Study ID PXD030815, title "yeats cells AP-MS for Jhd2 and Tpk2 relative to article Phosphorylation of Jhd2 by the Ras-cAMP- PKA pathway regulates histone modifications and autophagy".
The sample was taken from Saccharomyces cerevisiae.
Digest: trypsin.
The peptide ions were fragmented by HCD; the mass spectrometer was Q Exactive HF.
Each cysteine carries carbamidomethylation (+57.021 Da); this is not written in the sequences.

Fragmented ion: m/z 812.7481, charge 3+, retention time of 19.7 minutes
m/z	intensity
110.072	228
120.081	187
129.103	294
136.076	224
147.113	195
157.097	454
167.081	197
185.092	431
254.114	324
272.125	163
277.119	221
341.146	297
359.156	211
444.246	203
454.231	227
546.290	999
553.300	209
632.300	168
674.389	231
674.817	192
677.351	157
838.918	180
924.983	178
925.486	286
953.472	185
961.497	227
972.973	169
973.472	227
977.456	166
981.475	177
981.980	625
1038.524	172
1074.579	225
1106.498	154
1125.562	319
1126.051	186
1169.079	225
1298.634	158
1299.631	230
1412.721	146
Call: FPQTNPANHQQVLANVTQATEK
Posterior probability: 0.90
Other candidates: n/a
Mods: none
Calculated mass: 2435.2193 Da
Mass error: +1.3 ppm
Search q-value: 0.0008
Organism: Saccharomyces cerevisiae
Measured neutral mass: 2435.222 Da
Termini: one end was not made by the enzyme
Residues the ladder does not order: F1-N5, P6-Q11, A14-V16, T17-E21
Peak identities:
110.072	228	immonium H
120.081	187	immonium F
129.103	294	y1-H2O
136.076	224	?
147.113	195	y1
157.097	454	?
167.081	197	?
185.092	431	?
254.114	324	?
272.125	163	?
277.119	221	?
341.146	297	?
359.156	211	?
444.246	203	?
454.231	227	?
546.290	999	?
553.300	209	?
632.300	168	b11++
674.389	231	?
674.817	192	?
677.351	157	y6
838.918	180	?
924.983	178	y17++
925.486	286	y17++ 13C
953.472	185	?
961.497	227	y9
972.973	169	?
973.472	227	?
977.456	166	?
981.475	177	?
981.980	625	?
1038.524	172	?
1074.579	225	y10
1106.498	154	?
1125.562	319	?
1126.051	186	?
1169.079	225	?
1298.634	158	?
1299.631	230	?
1412.721	146	?